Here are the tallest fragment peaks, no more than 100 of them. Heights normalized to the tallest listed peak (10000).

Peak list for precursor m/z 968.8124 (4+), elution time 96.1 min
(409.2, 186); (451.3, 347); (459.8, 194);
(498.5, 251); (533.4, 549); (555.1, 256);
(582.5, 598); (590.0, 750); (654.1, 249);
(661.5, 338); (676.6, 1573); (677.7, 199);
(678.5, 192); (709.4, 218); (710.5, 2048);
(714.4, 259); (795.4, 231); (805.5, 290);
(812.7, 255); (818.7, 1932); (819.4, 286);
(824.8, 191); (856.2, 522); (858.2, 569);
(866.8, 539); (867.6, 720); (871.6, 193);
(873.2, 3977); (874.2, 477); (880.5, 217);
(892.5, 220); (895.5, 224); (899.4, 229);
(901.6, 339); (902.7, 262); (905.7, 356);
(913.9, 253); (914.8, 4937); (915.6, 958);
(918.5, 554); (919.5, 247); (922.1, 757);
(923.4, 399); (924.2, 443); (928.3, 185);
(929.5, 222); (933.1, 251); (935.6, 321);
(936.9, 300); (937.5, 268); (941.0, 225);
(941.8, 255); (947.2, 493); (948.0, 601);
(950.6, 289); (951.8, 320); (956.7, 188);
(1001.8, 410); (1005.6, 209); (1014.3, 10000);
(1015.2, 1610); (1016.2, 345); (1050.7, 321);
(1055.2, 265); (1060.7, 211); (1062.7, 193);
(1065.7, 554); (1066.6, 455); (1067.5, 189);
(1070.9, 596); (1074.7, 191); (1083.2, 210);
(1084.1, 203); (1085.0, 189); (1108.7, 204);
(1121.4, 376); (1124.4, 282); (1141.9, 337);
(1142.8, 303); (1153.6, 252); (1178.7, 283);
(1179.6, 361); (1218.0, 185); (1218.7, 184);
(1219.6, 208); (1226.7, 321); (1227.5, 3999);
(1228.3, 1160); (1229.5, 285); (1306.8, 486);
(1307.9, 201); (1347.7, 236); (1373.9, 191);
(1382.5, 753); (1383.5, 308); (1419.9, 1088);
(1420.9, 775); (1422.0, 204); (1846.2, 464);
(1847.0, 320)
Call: [TMTpro]-EEELLFLQLPDTLPGQPPTQDIK[TMTpro]PIK[TMTpro] (prob. 99%)
Modified residues: a TMTpro tag on the N-terminus, a TMTpro tag on K23 and a TMTpro tag on K26 | Chemical formula: C160[13C]21H294N34[15N]6O51 | Monoisotopic mass: 3871.2168 Da | Matched intensity: 56% | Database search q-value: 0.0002 | From protein: DNA-directed RNA polymerase III subunit RPC4 (POLR3D, P05423) | Protein positions: 263-288 | Taxon: Homo sapiens | Observed mass: 3871.220 Da | Order not shown by the fragments: E1-L4, L7-Q8, P10-D11, P14-Q16, P17-I25
Assigned peaks: y_1 at 451.3 | y_13+++ at 676.6 | b_9++ at 710.5 | b_4 at 805.5 | y_17+++ at 818.7 | y_10++ at 873.2 | b_13-H2O++ at 914.8 | b_5 at 918.5 | b_5 iso1 at 919.5 | y_13++ at 1014.3 | b_6 at 1065.7 | b_6 iso1 at 1066.6 | y_14++ at 1070.9 | y_15++ at 1121.4 | y_17++ at 1227.5 | b_8 at 1306.8 | b_8 iso1 at 1307.9 | b_9 at 1419.9 | b_9 iso1 at 1420.9 | b_13 at 1846.2 | b_13 iso1 at 1847.0

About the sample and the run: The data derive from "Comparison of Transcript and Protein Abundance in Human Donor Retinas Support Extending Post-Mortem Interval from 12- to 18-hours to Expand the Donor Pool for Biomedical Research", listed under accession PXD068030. Sample from Homo sapiens. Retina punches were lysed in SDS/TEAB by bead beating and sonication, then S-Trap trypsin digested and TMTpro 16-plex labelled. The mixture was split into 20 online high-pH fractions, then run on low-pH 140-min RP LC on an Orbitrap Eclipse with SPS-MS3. Conditions of this sample: material: retina (macular punch inferior to fovea); mixed in multiplex: post-mortem interval 12 h and 18 h, 7 donors; fraction: high pH fraction 29% acetonitrile. Proteolytic enzyme: trypsin. Mass spectrometer Orbitrap Eclipse, fragmentation CID. Fragment m/z values are accurate only to about 0.5.